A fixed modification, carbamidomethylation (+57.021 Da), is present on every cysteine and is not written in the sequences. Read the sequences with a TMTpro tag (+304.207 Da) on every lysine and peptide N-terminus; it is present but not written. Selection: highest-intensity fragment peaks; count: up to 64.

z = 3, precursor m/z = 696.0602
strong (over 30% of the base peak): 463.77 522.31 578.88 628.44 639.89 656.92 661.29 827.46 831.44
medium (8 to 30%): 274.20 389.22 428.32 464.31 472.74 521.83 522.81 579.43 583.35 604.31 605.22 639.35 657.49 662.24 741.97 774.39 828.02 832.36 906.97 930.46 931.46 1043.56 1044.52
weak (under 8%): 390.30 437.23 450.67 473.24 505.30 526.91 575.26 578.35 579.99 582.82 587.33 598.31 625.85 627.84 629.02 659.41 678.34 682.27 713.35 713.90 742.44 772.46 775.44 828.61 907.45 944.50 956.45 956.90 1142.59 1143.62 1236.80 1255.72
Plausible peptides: no peptide assigned

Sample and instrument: The material is from Streptomyces formicae. Proteins were proteolysed with trypsin. Peptides were fragmented with CID and the spectra were recorded on Orbitrap Eclipse. Fragment tolerance: 0.5 m/z.